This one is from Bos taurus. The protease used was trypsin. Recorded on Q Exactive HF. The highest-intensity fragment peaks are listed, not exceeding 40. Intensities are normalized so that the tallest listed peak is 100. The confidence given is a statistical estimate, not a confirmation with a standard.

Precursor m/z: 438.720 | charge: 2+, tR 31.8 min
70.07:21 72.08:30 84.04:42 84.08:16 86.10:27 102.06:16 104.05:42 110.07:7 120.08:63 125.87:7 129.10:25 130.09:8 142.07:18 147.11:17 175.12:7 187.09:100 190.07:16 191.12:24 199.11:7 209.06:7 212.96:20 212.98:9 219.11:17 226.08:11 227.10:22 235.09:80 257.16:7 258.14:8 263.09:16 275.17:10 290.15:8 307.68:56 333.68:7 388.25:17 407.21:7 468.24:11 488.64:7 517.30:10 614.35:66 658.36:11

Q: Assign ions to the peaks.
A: y1 +K 147.11, y2 +Q 275.17, y3 +I 388.25, y4 +E 517.30, y5 +P 614.35, y5²⁺ 307.68, b2 +MM 263.09, y1-H2O 129.10, y1-NH3 130.09, y2-H2O 257.16, y2-NH3 258.14, a2 235.09, int(PE-CO) 199.11, int(PE) 227.10, int(PEIQ) 468.24, imm. P 70.07, imm. E-H2O 84.04, imm. K-NH3 84.08, imm. L/I 86.10, imm. E 102.06, imm. M 104.05

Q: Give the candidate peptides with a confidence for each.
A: MMPEIQK
Probability correct: 98%